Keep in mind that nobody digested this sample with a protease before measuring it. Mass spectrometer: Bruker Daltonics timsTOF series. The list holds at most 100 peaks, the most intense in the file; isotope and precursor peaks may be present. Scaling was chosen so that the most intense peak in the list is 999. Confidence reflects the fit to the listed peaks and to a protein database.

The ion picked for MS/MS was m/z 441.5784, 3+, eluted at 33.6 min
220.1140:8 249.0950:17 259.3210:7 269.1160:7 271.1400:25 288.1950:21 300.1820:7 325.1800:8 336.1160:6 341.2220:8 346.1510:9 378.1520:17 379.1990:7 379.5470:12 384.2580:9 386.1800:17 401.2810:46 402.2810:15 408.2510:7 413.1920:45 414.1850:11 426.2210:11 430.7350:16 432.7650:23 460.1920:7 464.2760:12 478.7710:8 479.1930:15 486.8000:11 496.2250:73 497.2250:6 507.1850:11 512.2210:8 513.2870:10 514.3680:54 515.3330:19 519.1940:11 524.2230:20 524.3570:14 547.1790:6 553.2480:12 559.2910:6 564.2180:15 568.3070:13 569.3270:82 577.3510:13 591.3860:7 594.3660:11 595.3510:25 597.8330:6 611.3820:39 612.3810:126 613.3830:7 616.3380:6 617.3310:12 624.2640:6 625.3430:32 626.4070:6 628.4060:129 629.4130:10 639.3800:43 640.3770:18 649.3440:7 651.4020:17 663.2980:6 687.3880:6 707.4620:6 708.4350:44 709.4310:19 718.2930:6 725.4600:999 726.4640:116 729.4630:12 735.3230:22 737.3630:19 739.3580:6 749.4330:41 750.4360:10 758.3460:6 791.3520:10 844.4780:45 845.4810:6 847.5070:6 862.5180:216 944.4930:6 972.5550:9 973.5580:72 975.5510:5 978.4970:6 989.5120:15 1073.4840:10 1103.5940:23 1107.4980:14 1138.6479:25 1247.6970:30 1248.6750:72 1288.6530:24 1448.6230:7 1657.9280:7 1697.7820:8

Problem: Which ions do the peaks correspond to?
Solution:
mz,ion
288.20,y2
401.28,y3
514.37,y4
628.41,y5
725.46,y6
862.52,y7
569.33,y9++
384.26,y3-NH3
611.38,y5-NH3
708.44,y6-NH3
973.56,y8-NH3
1248.68,y10-NH3
791.35,b7-H2O
325.18,internal PNI
413.19,internal FQH
594.37,internal PNILR
402.28,y3 13C
629.41,y5 13C
709.43,y6-NH3 13C
726.46,y6 13C

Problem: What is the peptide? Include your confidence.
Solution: {"GQFQHPNILRL": "99%"}

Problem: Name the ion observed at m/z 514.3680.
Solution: mz=514.3680; ion=y4; description=the last 4 residues (ILRL), charge 1+

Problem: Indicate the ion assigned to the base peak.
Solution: The peak at m/z 725.4600 is y6: the last 6 residues (PNILRL), charge 1+.

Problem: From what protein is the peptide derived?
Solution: Ephrin type-B receptor 6 (EPHB6, O15197), residues 724 to 734.

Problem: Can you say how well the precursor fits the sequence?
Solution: The mass error is -9.2 ppm, as the calculated m/z is 441.5824.